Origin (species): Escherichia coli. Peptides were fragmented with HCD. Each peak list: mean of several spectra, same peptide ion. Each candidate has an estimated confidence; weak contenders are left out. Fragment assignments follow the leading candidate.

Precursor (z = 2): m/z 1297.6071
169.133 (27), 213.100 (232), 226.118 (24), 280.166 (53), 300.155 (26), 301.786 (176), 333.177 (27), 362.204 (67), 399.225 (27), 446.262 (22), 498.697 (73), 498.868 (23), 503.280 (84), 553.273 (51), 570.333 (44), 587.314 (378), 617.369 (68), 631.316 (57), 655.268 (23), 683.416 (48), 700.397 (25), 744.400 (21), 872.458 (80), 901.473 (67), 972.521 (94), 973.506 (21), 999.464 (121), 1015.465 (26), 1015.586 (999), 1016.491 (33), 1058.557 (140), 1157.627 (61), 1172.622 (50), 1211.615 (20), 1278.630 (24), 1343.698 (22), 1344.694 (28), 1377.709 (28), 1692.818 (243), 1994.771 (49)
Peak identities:
362.204 → y4
587.314 → y6
700.397 → y7
901.473 → y9
972.521 → y10
1172.622 → y12
1016.491 → y19++
Call: M[+15.9949]SQTVH[+79.9663]FQGNPVTVANSIPQAGSK
Match confidence: probable
Modifications: oxidation on M1 and phosphorylation on H6; Calculated monoisotopic mass: 2593.1996 Da; Explained intensity: 19%; Backbone bonds with an ion: 7 of 23; Protein: Thiol peroxidase (tpx, P0A862); Location: 1-24; Organism: Escherichia coli; Residues whose order the peaks leave open: M1-V5, H6-V12, T13-V14, N16-S17, P19-Q20, A21-K24